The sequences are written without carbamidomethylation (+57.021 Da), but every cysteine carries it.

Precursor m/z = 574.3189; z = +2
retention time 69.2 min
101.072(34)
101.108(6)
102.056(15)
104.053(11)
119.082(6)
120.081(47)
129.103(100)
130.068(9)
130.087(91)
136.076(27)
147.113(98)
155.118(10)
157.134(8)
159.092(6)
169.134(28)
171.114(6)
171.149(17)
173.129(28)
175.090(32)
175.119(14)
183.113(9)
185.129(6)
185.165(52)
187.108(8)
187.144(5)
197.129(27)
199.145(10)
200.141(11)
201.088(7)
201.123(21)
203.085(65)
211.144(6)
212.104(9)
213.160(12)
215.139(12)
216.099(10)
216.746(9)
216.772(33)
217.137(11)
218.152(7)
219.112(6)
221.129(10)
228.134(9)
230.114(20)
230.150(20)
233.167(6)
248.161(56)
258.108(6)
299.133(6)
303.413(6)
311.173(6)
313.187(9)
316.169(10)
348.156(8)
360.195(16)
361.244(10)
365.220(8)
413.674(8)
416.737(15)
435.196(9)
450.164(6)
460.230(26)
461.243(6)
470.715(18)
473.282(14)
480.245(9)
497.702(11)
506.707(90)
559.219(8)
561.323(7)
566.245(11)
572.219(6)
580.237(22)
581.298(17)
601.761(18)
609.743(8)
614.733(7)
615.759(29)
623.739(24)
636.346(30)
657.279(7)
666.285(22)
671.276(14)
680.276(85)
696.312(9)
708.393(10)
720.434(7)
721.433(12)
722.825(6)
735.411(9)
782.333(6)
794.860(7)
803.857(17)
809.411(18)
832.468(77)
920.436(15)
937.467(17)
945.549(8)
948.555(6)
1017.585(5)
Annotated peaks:
- 175.12: y1 +R
- 360.20: y4 +AGG
- 473.28: y5 +L
- 636.35: y6 +Y
- 735.41: y7 +V
- 832.47: y8 +P
- 416.74: y8++
- 945.55: y9 +L
- 203.09: b2 +MA
- 316.17: b3 +L
- 175.09: a2
- 104.05: immonium M
- 136.08: immonium Y
Best match: MALPVYLAGGR
How sure: near certain
Modifications: none; Formula: C52H86N14O13S; Theoretical neutral mass: 1146.6219 Da; Intensity explained: 17%; Bonds covered: 7 of 10; Precursor neutral mass: 1146.623 Da; Peptide ends: one end was not made by the enzyme; Order not shown by the fragments: M1-A2, A8-G10

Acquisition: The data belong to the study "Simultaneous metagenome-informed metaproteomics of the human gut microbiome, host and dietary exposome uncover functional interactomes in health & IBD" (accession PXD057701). The study covers Homo sapiens and Mus musculus. The proteins had been digested by trypsin. Method used for fragmentation: HCD.